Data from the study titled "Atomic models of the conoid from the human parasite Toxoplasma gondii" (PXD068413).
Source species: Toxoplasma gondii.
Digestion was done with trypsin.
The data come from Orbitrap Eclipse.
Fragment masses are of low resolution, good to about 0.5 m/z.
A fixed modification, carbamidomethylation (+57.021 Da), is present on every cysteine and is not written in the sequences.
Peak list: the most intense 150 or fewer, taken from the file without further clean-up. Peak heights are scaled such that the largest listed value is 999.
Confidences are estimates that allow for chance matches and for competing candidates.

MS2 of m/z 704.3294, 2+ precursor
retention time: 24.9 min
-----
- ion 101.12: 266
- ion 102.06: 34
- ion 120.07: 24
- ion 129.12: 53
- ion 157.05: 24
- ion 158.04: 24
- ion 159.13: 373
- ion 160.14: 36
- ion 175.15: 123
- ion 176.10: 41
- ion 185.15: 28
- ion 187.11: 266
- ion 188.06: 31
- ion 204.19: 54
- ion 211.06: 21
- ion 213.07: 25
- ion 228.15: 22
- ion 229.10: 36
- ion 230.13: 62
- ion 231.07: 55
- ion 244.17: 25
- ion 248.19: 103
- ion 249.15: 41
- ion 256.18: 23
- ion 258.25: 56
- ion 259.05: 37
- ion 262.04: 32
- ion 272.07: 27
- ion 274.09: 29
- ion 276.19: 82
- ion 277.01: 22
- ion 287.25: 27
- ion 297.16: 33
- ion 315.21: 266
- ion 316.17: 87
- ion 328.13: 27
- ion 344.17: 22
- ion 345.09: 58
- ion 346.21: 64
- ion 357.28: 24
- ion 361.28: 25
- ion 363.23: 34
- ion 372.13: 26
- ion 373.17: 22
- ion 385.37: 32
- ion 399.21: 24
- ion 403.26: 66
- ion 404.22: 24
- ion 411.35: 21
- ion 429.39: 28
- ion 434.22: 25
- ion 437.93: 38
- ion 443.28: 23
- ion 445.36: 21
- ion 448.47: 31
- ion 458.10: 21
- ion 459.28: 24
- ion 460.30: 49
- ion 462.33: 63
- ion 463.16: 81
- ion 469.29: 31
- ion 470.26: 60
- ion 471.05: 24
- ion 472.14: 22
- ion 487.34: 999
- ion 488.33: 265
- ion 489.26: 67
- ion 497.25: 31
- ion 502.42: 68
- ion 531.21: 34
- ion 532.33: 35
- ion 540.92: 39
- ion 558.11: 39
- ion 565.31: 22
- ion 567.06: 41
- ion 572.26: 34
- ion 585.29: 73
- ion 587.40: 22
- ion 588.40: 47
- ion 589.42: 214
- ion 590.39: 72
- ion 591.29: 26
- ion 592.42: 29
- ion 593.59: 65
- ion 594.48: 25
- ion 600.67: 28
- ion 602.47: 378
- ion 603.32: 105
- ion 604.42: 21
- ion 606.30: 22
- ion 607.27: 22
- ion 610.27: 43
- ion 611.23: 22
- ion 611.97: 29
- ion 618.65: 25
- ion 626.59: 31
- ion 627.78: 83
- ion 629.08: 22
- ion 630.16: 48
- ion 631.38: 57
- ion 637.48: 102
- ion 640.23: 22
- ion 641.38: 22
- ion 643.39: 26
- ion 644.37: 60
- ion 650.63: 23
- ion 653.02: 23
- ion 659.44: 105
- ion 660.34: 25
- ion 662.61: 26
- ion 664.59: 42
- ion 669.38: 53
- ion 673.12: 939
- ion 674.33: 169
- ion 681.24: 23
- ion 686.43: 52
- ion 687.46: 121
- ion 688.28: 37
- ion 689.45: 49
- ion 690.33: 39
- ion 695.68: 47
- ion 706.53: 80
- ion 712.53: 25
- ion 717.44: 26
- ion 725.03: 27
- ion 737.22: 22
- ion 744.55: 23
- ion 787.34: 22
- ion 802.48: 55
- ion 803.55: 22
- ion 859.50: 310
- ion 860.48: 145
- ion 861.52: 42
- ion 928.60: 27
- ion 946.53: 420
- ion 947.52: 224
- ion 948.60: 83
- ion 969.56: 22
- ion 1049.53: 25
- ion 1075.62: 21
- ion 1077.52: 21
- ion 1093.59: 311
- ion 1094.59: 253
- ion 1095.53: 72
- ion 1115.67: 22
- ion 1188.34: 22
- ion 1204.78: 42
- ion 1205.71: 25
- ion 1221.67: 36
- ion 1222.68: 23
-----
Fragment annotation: 487.34 y4 | 946.53 y9 | 602.47 y5 | 159.13 a2 | 1093.59 y10 | 859.50 y8 | 315.21 b3 | 187.11 b2 | 488.33 y4 iso1 | 1094.59 y10 iso1 | 947.52 y9 iso1 | 589.42 b6-NH3 | 860.48 y8 iso1 | 175.15 y1 | 603.32 y5 iso1 | 585.29 y5-NH3 | 590.39 b6-NH3 iso1 | 462.33 b4 | 802.48 y7 | 588.40 b6-H2O | 1221.67 y11 | 532.33 b5-NH3 | 469.29 y4-H2O | 287.25 a3 | 717.44 b7-H2O | 244.17 y2-H2O | 120.07 imm(F) | 1222.68 y11 iso1 | 606.30 b6 | 803.55 y7 iso1 | 445.36 b4-NH3
Match: SVQFSGEADPQSR, 99%
Modified residues: none; Elemental formula: C58H90N18O23; Calculated mass: 1406.6426 Da; Matched intensity: 47%; Bonds covered: 8 of 12; Protein: Uncharacterized protein (TGME49_224700, S8F0H4); Location: 819-831; Neutral mass: 1406.644 Da; Order not fixed by the main ion series: S1-V2, E7-A8, P10-S12